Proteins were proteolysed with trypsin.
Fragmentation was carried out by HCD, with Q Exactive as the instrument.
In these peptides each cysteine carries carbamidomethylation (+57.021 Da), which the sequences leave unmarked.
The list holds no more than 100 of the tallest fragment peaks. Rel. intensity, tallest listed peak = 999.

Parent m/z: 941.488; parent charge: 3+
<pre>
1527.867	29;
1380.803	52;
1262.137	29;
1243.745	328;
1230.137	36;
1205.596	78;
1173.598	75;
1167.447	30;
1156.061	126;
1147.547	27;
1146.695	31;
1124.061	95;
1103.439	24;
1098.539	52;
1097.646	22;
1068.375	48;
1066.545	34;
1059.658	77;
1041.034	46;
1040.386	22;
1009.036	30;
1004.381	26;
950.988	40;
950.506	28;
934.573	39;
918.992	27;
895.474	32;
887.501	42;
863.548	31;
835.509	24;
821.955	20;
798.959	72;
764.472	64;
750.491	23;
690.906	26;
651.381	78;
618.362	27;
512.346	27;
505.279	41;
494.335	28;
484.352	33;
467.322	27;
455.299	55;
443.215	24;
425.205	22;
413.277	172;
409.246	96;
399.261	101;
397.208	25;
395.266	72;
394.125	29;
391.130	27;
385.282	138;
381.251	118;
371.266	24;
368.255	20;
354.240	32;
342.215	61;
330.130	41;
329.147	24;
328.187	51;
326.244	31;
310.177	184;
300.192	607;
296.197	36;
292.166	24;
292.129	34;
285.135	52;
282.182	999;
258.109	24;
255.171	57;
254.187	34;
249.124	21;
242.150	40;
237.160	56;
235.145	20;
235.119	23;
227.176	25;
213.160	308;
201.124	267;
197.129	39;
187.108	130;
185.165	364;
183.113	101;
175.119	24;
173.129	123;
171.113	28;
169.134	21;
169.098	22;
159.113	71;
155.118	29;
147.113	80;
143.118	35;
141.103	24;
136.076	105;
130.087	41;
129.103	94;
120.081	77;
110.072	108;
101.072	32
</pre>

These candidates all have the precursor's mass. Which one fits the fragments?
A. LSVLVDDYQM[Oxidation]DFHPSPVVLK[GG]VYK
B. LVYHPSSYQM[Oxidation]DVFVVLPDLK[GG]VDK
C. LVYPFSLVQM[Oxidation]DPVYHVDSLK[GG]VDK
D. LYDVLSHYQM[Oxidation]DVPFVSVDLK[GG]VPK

LSVLVDDYQM[Oxidation]DFHPSPVVLK[GG]VYK (A).

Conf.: near certain
What each peak is: 101.072 imm(Q) | 110.072 imm(H) | 120.081 imm(F) | 129.103 y(1)-H2O | 130.087 y(1)-NH3 | 136.076 imm(Y) | 147.113 y(1) | 159.113 internal-SV-CO | 169.098 internal-SV-H2O | 169.134 internal-PV-CO | 173.129 a(2) | 183.113 b(2)-H2O | 185.165 internal-VL-CO | 187.108 internal-SV | 197.129 internal-PV | 201.124 b(2) | 213.160 internal-VL | 235.119 internal-HP | 282.182 b(3)-H2O | 285.135 internal-FH | 292.129 internal-YQ | 292.166 y(2)-H2O | 296.197 internal-PVV | 300.192 b(3) | 310.177 y(2) | 328.187 internal-LVD | 330.130 internal-VDD | 342.215 internal-K[GG]V | 385.282 a(4) | 391.130 internal-QM[Oxidation]D | 394.125 internal-DDY | 395.266 b(4)-H2O | 399.261 internal-SVLV | 409.246 y(3) | 413.277 b(4) | 443.215 internal-LVDD | 455.299 internal-VLK[GG] | 484.352 a(5) | 494.335 b(5)-H2O | 505.279 internal-K[GG]VY | 512.346 b(5) | 618.362 internal-LK[GG]VY | 651.381 y(4) | 690.906 y(11)^2 | 750.491 internal-PVVLK[GG]V | 764.472 y(5) | 821.955 y(13)^2 | 895.474 y(14)^2 | 950.988 y(15)-NH3^2 | 1009.036 y(16)-CH4SO^2 | 1041.034 y(16)^2 | 1059.658 y(8) | 1066.545 y(17)-CH4SO^2 | 1098.539 y(17)^2 | 1124.061 y(18)-CH4SO^2 | 1146.695 y(9) | 1147.547 y(18)-NH3^2 | 1156.061 y(18)^2 | 1173.598 y(19)-CH4SO^2 | 1205.596 y(19)^2 | 1230.137 y(20)-CH4SO^2 | 1243.745 y(10) | 1262.137 y(20)^2 | 1380.803 y(11) | 1527.867 y(12)